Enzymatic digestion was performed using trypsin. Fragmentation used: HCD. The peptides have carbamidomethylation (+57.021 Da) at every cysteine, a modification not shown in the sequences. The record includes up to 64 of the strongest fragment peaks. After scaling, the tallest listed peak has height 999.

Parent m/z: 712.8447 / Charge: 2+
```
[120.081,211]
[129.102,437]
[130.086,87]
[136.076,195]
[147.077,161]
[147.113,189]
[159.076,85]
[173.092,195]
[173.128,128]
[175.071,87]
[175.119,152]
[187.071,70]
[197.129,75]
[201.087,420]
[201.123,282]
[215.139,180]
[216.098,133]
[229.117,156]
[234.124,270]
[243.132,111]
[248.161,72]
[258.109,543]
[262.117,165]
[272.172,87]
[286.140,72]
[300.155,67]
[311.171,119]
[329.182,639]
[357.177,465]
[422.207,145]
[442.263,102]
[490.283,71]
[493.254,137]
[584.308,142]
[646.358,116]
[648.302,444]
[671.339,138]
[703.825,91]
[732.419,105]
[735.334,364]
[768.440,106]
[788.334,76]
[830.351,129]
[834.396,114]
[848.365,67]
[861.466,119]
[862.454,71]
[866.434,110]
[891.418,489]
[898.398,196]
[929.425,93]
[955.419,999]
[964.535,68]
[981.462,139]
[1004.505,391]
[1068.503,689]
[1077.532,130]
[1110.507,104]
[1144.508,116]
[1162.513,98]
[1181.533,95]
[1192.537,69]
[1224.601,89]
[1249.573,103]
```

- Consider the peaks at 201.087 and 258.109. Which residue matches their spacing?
  The difference is 57.022, which corresponds to glycine (G), residue mass 57.021.

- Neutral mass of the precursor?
  Neutral mass: 1423.675 Da; formula: (m/z − 1.00728) × 2.

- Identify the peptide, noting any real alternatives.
  1) AEGVIGYSPEGM(ox)AK (confidence 99%)

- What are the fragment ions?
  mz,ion
147.113,y1
422.207,y4
648.302,y6
735.334,y7
898.398,y8
955.419,y9
1068.503,y10
1224.601,y12
201.087,b2
258.109,b3
357.177,b4
129.102,y1-H2O
130.086,y1-NH3
201.123,y2-NH3
584.308,y6-CH4SO
671.339,y7-CH4SO
834.396,y8-CH4SO
891.418,y9-CH4SO
1004.505,y10-CH4SO
173.092,a2
329.182,a4
159.076,internal EG-CO
187.071,internal EG
286.140,internal EGV
136.076,imm Y

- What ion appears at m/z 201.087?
  mz=201.087; ion=b2; description=the first 2 residues (AE), charge 1+

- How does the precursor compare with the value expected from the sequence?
  The computed m/z is 712.8399; the error is therefore +6.7 ppm.

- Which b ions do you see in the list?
  b2, b3 and b4.